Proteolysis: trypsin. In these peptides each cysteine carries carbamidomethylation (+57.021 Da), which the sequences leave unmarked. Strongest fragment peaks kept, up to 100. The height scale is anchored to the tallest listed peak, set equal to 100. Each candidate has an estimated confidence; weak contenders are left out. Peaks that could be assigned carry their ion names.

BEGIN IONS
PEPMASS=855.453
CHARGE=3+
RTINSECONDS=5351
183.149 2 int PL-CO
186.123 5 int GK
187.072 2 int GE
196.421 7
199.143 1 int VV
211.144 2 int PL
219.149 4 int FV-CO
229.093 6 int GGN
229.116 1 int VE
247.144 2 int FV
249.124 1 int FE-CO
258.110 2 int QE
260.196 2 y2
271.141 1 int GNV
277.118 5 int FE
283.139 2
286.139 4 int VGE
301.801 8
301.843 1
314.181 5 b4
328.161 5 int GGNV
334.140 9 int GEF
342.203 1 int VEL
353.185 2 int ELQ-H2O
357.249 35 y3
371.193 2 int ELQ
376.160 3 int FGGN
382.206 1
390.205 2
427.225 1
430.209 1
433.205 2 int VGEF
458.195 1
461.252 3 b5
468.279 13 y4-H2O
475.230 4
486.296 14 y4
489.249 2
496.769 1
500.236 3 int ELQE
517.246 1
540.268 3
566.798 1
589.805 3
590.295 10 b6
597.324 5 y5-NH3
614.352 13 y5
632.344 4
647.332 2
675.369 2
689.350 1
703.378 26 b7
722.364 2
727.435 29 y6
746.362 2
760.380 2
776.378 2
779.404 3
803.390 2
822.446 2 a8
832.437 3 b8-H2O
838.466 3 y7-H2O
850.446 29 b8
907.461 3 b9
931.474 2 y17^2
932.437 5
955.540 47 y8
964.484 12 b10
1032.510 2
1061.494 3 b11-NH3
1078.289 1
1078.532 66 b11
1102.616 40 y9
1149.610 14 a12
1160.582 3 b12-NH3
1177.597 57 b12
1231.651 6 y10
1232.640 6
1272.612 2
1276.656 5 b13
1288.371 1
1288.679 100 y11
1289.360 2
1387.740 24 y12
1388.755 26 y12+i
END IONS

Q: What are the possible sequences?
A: AGGKFELFGGNVVGEFVELQEPLK, probability 99%

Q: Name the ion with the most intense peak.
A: That's y11 at m/z 1288.679, in other words the last 11 residues (GEFVELQEPLK), charge 1+.

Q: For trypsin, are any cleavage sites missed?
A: missed=1; after K4.

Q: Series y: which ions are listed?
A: y2, y3, y4, y5, y6, y8, y9, y10, y11, y12 and y17.

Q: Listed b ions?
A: b4, b5, b6, b7, b8, b9, b10, b11, b12 and b13.